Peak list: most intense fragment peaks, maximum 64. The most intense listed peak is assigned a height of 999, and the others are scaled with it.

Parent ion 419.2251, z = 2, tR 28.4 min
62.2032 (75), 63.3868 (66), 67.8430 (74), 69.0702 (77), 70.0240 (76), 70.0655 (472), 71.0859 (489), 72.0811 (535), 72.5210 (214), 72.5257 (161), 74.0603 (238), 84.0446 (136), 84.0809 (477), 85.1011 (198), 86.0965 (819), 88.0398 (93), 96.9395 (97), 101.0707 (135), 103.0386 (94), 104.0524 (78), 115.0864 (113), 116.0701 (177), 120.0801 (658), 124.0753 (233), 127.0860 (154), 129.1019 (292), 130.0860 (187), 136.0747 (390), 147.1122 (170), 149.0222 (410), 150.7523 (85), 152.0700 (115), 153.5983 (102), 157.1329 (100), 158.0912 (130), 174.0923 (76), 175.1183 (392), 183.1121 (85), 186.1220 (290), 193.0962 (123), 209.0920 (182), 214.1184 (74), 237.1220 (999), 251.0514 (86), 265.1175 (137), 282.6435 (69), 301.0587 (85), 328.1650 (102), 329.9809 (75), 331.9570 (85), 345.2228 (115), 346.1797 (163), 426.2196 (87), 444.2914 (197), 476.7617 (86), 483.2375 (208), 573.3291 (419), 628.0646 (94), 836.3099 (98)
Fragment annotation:
y1	175.1183
y3	345.2228
y4	444.2914
y5	573.3291
b2	265.1175
y1-NH3	158.0912
a1	74.0603
a2	237.1220
imm. V	72.0811
imm. E-H2O	84.0446
imm. L/I	86.0965
imm. Y	136.0747
Candidate peptides:
- TYEVGLR	90%
Elemental formula: C37H60N10O12 | Calculated monoisotopic mass: 836.4392 Da | Precursor mass error: -4.3 ppm | Matched intensity: 37% | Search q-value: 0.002 | Taxon: Nitrospira moscoviensis | Neutral mass: 836.436 Da | Order not fixed by the main ion series: T1-Y2, G5-L6

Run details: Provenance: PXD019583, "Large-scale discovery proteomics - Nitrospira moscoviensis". The sample was sourced from Nitrospira moscoviensis. Sample conditions: run type: fraction series; strain: M-1; genome: NZ_CP011801.1; material: cells; medium: NOB mineral salts medium with nitrite; setting: membrane bioreactor, steady state; extract: soluble protein fraction, high pH reversed-phase fractionated; fraction: high pH fraction 2. Enzyme: trypsin. Data were collected on Q Exactive.